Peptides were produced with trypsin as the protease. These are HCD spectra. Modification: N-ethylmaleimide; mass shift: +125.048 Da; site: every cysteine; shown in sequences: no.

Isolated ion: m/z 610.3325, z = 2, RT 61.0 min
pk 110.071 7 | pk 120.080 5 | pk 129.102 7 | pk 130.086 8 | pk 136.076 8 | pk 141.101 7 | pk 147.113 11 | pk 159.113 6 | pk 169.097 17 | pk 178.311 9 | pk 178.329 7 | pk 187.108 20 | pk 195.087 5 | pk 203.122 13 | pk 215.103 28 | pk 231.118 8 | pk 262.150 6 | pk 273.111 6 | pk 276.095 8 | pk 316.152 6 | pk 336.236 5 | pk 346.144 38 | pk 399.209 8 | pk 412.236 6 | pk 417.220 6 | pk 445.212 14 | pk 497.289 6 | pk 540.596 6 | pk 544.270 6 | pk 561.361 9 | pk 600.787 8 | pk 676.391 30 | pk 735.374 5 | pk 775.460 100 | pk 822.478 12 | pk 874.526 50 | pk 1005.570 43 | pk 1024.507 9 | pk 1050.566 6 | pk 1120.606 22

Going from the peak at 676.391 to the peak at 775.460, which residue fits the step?
Spacing 99.069 -> valine (V), residue mass 99.068.

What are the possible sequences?
#1 VDMVVDTTLVK (confidence 0.99)

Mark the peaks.
147.113: y1, 561.361: y5, 676.391: y6, 775.460: y7, 874.526: y8, 1005.570: y9, 1120.606: y10, 215.103: b2, 346.144: b3, 445.212: b4, 544.270: b5, 129.102: y1-H2O, 130.086: y1-NH3, 187.108: a2, 417.220: a4, 203.122: internal-MV-CO, 231.118: internal-MV, 316.152: internal-VDT

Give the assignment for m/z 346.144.
At m/z 346.144 the ion is b3, which denotes the first 3 residues (VDM), charge 1+.

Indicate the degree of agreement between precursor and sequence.
Calculated m/z 610.3338 implies an error of -2.1 ppm.